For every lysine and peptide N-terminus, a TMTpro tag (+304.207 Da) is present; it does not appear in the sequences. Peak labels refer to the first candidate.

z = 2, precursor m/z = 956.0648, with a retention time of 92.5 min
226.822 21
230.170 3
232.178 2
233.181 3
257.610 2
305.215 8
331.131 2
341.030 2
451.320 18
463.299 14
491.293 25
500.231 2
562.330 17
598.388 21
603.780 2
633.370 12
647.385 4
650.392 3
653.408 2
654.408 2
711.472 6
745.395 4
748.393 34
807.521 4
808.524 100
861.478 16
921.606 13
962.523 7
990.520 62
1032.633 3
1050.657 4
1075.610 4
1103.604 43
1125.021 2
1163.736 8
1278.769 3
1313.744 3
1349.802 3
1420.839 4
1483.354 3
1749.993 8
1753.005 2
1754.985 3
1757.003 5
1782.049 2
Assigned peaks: 451.32 y1 +K | 598.39 y2 +F | 711.47 y3 +L | 808.52 y4 +P | 921.61 y5 +I | 1050.66 y6 +E | 1163.74 y7 +L | 1278.77 y8 +D | 1349.80 y9 +A | 1420.84 y10 +A | 491.29 b1 +W | 562.33 b2 +A | 633.37 b3 +A | 748.39 b4 +D | 861.48 b5 +L | 990.52 b6 +E | 1103.60 b7 +I | 1313.74 b9 +PL | 1032.63 y6-H2O | 463.30 a1 | 962.52 a6 | 1075.61 a7 | 305.22 tag ion
Rank 1: WAADLEIPLFK (confident)
Mods: only the fixed ones
Chemical formula: C80[13C]14H145N15[15N]4O22
Calculated mass: 1910.1163 Da
Share of listed intensity explained: 83%
Bonds covered: 10 of 10
Source protein: Microcin C7 self-immunity protein (mccF, Q6MLQ7)
Protein positions: 261-271
Precursor neutral mass: 1910.115 Da
Residues the ladder does not order: none

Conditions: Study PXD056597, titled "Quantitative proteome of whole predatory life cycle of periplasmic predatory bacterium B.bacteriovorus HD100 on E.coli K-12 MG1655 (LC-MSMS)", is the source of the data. Sample organism: Bdellovibrio bacteriovorus HD100. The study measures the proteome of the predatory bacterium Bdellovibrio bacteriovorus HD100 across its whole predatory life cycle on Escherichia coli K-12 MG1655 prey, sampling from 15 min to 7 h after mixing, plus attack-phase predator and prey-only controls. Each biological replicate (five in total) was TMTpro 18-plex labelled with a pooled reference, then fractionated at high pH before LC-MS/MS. Sample conditions: strain: HD100 and K-12 MG1655; material: cell pellet; genotype: wild type; medium: Ca/HEPES buffer. The peptides result from digestion with trypsin. The measurements were made on Orbitrap Fusion Lumos.